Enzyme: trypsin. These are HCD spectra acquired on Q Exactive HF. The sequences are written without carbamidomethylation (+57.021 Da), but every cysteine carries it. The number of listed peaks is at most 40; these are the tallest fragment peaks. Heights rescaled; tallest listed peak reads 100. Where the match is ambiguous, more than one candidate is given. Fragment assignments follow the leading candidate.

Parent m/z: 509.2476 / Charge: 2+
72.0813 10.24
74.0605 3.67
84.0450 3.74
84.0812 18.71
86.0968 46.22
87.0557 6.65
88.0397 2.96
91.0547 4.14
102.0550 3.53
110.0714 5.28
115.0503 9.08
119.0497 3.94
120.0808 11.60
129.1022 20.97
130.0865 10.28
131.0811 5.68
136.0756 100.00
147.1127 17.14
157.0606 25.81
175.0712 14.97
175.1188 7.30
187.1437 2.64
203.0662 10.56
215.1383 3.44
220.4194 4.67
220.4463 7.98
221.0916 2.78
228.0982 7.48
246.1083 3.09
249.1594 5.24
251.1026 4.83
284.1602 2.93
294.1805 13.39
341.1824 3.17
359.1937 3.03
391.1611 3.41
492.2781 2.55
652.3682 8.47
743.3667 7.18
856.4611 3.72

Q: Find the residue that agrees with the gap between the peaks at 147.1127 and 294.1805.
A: A difference of 147.0678 is observed; it matches phenylalanine (F), residue mass 147.0684.

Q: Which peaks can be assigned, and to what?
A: 74.0605 = imm(T), 84.0812 = imm(K-17), 86.0968 = imm(L/I), 88.0397 = imm(D), 120.0808 = imm(F), 129.1022 = y1-18, 130.0865 = y1-17, 136.0756 = imm(Y), 147.1127 = y1, 175.0712 = a2, 187.1437 = int TL-28, 203.0662 = b2, 215.1383 = int TL, 221.0916 = int YG, 228.0982 = int GST-18, 246.1083 = int GST, 294.1805 = y2, 359.1937 = int GSTL, 652.3682 = y6

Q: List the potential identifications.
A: SDYGSTLFK 99%

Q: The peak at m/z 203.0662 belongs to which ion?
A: The peak at m/z 203.0662 is the ion b2, which here means the first 2 residues (SD), charge 1+.